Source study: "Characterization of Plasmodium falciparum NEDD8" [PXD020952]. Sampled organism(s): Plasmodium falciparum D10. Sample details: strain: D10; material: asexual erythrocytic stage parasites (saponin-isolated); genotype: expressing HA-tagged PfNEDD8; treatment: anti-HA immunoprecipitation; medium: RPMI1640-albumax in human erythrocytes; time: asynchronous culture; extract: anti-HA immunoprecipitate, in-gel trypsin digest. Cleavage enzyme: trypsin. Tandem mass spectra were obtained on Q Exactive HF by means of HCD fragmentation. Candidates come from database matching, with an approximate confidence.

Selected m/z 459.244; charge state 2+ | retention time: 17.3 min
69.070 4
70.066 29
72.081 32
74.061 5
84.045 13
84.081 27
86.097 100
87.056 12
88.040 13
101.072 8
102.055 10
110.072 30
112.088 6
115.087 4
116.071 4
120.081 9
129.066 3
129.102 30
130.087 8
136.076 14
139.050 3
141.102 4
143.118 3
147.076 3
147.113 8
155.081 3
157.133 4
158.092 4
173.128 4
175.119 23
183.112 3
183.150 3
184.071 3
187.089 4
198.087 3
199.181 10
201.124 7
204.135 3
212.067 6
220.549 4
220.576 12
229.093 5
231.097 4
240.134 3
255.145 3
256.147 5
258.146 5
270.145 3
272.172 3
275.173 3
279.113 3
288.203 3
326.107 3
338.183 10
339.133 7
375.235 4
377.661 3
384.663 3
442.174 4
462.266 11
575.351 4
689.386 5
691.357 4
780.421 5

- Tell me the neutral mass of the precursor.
  916.473 Da, from (m/z − 1.00728) × 2.

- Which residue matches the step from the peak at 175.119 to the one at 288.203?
  Observed 113.084, residue mass 113.084, matched to leucine or isoleucine (L/I).

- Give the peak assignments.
  175.119	y1 +R
288.203	y2 +L
375.235	y3 +S
462.266	y4 +S
575.351	y5 +L
229.093	b2 +NN
158.092	y1-17
212.067	b2-17
326.107	b3-17
87.056	a1
86.097	imm. L/I
112.088	imm. R-17

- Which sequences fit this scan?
  * NNNLSSLR	99%

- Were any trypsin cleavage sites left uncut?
  There are none.

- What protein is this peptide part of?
  Cullin-1, putative (PF3D7_0811000, Q8IAU5), residues 284 to 291.

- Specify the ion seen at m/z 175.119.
  m/z 175.119: y1, the last residue (R), charge 1+.

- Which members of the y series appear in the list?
  y1, y2, y3, y4 and y5.